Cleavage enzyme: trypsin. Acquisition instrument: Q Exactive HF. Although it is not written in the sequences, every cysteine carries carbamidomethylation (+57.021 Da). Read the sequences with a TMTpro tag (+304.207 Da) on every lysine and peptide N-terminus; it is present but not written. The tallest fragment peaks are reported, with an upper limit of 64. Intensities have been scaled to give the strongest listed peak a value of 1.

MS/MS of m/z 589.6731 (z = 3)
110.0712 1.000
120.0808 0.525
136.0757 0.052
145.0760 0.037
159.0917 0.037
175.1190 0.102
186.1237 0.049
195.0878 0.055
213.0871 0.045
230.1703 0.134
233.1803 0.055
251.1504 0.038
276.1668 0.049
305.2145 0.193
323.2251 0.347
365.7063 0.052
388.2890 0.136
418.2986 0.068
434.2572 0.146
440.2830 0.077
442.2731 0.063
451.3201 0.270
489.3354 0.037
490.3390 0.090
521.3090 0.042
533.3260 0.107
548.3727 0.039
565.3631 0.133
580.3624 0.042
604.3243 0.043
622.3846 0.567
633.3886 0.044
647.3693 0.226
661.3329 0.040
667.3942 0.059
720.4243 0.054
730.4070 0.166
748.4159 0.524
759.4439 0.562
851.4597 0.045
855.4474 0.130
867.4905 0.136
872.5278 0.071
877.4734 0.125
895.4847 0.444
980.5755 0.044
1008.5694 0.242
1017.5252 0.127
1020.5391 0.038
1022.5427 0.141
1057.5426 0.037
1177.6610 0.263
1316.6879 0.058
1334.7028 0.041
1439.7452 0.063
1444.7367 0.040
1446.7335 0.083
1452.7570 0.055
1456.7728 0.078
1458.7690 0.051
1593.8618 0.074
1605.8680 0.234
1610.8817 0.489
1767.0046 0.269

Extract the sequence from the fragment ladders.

The precursor at m/z 589.6731, charge 3+, has a neutral mass of 1765.997 Da.

y series, read from the C-terminus, beginning at water plus a proton (19.018):
y1 451.3201: +432.3023 = K(+304.21)
y2 565.3631: +114.0430 = N
y3 622.3846: +57.0215 = G
y4 759.4439: +137.0593 = H
y5 872.5278: +113.0839 = L/I
End of the y ladder to MH+: 894.48 = a stretch of undetermined residues

b series, N-terminal residue first, counted from a proton (1.007):
b1 434.2572: +433.2499 = E with the terminal +304.21
b2 533.3260: +99.0688 = V
b3 647.3693: +114.0433 = N
b4 748.4159: +101.0466 = T
b5 895.4847: +147.0688 = F
b6 1008.5694: +113.0847 = L/I
b? 1316.6879: +308.1185 = a stretch of undetermined residues
Between the last b ion and the whole peptide (MH+ - H2O): 432.31 = K(+304.21)

Matched peptide: EVNTFIHGNK. Calculated mass: 1765.997 Da. The ladders do not distinguish L from I.

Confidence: firm
Labelled peaks: 110.0712 is immonium H; 120.0808 is immonium F; 195.0878 is internal-HG; 251.1504 is internal-IH; 305.2145 is whole tag; 434.2572 is b1+; 451.3201 is y1+; 533.3260 is b2+; 565.3631 is y2+; 622.3846 is y3+; 647.3693 is b3+; 720.4243 is a4+; 730.4070 is b4-H2O+; 748.4159 is b4+; 759.4439 is y4+; 867.4905 is a5+; 872.5278 is y5+; 877.4734 is b5-H2O+; 895.4847 is b5+; 980.5755 is a6+; 1008.5694 is b6+; 1316.6879 is b9+; 1767.0046 is p+